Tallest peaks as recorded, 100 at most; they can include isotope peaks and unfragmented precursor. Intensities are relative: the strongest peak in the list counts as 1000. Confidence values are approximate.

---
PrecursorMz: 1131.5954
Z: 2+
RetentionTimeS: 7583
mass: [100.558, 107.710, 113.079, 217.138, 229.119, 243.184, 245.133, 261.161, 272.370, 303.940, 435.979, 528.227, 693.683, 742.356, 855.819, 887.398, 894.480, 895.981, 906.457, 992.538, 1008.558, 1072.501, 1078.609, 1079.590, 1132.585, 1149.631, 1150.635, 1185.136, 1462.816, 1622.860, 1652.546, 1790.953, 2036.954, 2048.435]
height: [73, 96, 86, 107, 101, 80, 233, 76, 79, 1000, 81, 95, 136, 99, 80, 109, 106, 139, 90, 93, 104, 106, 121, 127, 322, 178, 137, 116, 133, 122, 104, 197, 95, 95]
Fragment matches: 894.480 -> y7+, 1078.609 -> y9+, 1149.631 -> y10+, 245.133 -> b2+, 217.138 -> a2+, 1150.635 -> y10+ M+1
Proposed peptide: MLVEPAC(+57.02)GAALAAIYSGILWR (uncertain, 60%) / none of these (uncertain, 40%)
Neutral mass: 2261.176 Da

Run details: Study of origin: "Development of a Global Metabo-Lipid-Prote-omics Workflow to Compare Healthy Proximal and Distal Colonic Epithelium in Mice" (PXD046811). Sample source (organism): Mus musculus. Experimental condition: genotype: wild type; health: healthy. enzyme=trypsin. Fragmentation by HCD; spectra measured on Q Exactive HF-X.